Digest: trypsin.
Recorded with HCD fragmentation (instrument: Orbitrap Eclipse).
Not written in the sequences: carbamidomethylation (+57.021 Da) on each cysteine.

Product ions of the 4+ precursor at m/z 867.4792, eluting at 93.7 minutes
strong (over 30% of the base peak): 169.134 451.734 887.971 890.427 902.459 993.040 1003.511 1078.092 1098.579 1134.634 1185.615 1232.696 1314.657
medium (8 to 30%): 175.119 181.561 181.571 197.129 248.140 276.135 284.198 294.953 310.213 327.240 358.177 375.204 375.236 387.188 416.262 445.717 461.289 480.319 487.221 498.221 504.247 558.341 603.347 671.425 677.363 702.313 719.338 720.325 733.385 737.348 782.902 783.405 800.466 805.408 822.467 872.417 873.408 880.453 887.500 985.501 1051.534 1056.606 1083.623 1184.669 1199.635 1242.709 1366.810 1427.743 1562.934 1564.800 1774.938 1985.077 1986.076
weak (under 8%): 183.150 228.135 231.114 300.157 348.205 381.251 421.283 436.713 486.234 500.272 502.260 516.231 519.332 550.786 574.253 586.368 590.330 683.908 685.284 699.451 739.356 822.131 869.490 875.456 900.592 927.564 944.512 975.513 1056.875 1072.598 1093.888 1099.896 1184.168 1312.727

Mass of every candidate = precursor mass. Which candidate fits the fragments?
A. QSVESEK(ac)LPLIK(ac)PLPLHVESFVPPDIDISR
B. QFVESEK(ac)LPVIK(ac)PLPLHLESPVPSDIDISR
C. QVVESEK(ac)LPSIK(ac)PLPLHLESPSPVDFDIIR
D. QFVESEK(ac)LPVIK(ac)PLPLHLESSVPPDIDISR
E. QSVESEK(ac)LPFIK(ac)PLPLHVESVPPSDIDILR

B. Per candidate, the matched b and y ions number 3 for A, 33 for B, 2 for C, 30 for D and 1 for E.

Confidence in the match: 90%
Fragment annotation:
| m/z | ion |
|---|---|
| 175.12 | y1+ |
| 375.24 | y3+ |
| 603.35 | y5+ |
| 805.41 | y7+ |
| 902.46 | y8+ |
| 451.73 | y8++ |
| 1098.58 | y10+ |
| 1185.62 | y11+ |
| 1314.66 | y12+ |
| 1427.74 | y13+ |
| 1564.80 | y14+ |
| 782.90 | y14++ |
| 1774.94 | y16+ |
| 887.97 | y16++ |
| 944.51 | y17++ |
| 1985.08 | y18+ |
| 993.04 | y18++ |
| 1078.09 | y19++ |
| 1134.63 | y20++ |
| 1184.17 | y21++ |
| 1232.70 | y22++ |
| 822.13 | y22+++ |
| 276.14 | b2+ |
| 375.20 | b3+ |
| 504.25 | b4+ |
| 720.33 | b6+ |
| 890.43 | b7+ |
| 445.72 | b7++ |
| 1003.51 | b8+ |
| 502.26 | b8++ |
| 550.79 | b9++ |
| 1199.64 | b10+ |
| 1312.73 | b11+ |
| 358.18 | b3-NH3+ |
| 486.23 | b4-H2O+ |
| 487.22 | b4-NH3+ |
| 574.25 | b5-NH3+ |
| 702.31 | b6-H2O+ |
| 872.42 | b7-H2O+ |
| 873.41 | b7-NH3+ |
| 436.71 | b7-H2O++ |
| 985.50 | b8-H2O+ |
| 248.14 | a2+ |
| 975.51 | a8+ |
| 169.13 | int PV-CO |
| 197.13 | int PV |
| 284.20 | int K(ac)L |
| 300.16 | int EK(ac) |
| 310.21 | int LPV |
| 348.21 | int PLH |
| 381.25 | int K(ac)LP |
| 387.19 | int SEK(ac) |
| 421.28 | int PLPL |
| 461.29 | int LPLH |
| 480.32 | int K(ac)LPV |
| 500.27 | int SEK(ac)L |
| 516.23 | int ESEK(ac) |
| 558.34 | int PLPLH |
| 590.33 | int PLHLE |
| 671.43 | int PLPLHL |
| 677.36 | int PLHLES |
| 783.41 | y14++ iso1 |
| 822.47 | y22+++ iso1 |
| 1184.67 | y21++ iso1 |
| 1986.08 | y18+ iso1 |